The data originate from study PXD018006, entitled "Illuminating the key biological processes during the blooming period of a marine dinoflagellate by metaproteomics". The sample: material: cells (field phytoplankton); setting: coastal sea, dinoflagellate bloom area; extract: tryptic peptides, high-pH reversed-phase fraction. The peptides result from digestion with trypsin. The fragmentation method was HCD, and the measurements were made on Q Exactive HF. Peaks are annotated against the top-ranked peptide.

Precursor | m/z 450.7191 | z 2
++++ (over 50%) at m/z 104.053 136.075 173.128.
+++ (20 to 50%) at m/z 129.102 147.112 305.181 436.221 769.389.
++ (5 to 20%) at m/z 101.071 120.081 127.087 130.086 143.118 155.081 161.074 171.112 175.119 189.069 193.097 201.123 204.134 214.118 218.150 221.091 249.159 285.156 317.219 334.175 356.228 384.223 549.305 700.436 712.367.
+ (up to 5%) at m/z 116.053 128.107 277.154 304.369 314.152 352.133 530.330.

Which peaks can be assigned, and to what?
immonium M 104.053
y1-H2O 129.102
y1-NH3 130.086
immonium Y 136.075
y1 147.112
a2 161.074
b2 189.069
int. GY-CO 193.097
y2-NH3 201.123
y2 218.150
int. GY 221.091
int. YL-CO 249.159
int. YL 277.154
y3 305.181
int. GYL 334.175
b3 352.133
y4 436.221
y5 549.305
y6 712.367
y7 769.389

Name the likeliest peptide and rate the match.
1. MGYLMSAK (confidence 99%)

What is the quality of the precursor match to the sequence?
Error in ppm: -0.9 (calculated m/z 450.7195).